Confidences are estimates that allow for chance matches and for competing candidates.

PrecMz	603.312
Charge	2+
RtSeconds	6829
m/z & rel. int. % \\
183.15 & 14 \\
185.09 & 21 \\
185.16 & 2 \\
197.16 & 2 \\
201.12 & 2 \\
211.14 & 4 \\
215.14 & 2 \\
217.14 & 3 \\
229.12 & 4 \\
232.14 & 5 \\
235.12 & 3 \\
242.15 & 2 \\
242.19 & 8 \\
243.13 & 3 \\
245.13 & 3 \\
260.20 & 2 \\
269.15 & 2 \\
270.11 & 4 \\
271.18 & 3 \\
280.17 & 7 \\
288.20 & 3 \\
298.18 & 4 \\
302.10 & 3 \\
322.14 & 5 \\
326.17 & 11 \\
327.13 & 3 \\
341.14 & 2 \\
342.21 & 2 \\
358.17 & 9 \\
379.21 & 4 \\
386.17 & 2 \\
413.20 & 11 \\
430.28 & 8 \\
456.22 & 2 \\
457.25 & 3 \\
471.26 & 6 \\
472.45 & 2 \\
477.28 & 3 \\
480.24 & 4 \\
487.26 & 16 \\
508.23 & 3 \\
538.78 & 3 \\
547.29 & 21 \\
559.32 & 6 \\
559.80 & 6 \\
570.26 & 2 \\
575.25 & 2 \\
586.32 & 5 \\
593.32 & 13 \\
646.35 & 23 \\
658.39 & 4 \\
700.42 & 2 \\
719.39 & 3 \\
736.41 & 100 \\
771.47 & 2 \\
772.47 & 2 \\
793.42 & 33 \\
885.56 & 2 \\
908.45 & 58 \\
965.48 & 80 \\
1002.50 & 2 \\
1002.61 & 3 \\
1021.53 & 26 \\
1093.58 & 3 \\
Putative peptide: SPLDFSEAAIR
Probability: 0.99
Alternative assignments: -
Chemical formula: C53H84N14O18; Calculated mass: 1204.6088 Da; Intensity explained: 37%; Bonds covered: 8 of 10; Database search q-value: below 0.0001; Source protein: Cysteine--tRNA ligase (cysS, Q8KAK2); Location: 317-327; Organism: Chlorobaculum tepidum
Peak annotations: 185.09 -> b2 | 271.18 -> y2-NH3 | 280.17 -> y5++ | 288.20 -> y2 | 298.18 -> b3 | 326.17 -> PLD internal | 342.21 -> y3-NH3 | 413.20 -> b4 | 430.28 -> y4 | 559.32 -> y5 | 559.80 -> y10++ | 646.35 -> y6 | 793.42 -> y7 | 908.45 -> y8 | 1021.53 -> y9
Probable second peptide in the scan: LKGGDPFIFGR, 2+, precursor 603.84. Ions: 232.14 -> y2 | 242.19 -> b2 | 379.21 -> y3 | 471.26 -> b5 | 736.41 -> y6 | 965.48 -> y9 | 1093.58 -> y10

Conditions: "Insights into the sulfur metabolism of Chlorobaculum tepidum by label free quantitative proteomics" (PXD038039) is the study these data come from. Sample organism: Chlorobaculum tepidum TLS. Experimental condition: material: whole cell lysate; time: 40 hours post incubation. Protease: trypsin. Peptides were fragmented with HCD.